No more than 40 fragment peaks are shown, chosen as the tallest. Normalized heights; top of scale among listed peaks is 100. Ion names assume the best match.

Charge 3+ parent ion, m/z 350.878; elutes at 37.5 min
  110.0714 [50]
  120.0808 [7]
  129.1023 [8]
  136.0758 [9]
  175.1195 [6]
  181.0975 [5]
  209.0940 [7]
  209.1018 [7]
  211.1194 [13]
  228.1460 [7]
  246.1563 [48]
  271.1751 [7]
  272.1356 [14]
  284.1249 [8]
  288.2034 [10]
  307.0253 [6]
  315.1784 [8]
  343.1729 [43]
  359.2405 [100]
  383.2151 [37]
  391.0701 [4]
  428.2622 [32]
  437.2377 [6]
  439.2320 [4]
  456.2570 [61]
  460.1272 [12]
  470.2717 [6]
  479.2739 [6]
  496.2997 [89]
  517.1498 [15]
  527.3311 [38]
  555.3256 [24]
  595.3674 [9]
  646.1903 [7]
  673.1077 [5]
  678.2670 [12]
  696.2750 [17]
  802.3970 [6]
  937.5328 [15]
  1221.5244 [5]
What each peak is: 288.2034: y2 +RL | 359.2405: y3 +A | 496.2997: y4 +H | 595.3674: y5 +V | 272.1356: b2 +RD | 343.1729: b3 +A | 456.2570: b4 +L | 555.3256: b5 +V | 271.1751: y2-NH3 | 479.2739: y4-NH3 | 439.2320: b4-NH3 | 315.1784: a3 | 428.2622: a4 | 527.3311: a5 | 209.1018: HA internal | 228.1460: AR internal | 110.0714: imm(H)
Possible sequences:
1) RDALVHARL [high]
Mods: none
Formula: C45H79N17O12
Share of listed intensity explained: 66%
Source protein: Mediator of RNA polymerase II transcription subunit 14 (MED14, O60244)
Residues: 141-149
Taxon: Homo sapiens
Neutral mass: 1049.612 Da
Residues the ladder does not order: R1-D2, R8-L9

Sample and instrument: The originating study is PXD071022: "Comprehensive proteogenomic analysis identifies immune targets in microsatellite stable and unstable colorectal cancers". The specimen is from Homo sapiens. Sample conditions: material: primary tumor tissue (large intestine); clinical group: colorectal adenocarcinoma; extract: HLA class I peptides (W6/32 immunoprecipitation). The peptides were not produced by a protease digestion step. Instrument: Orbitrap Ascend.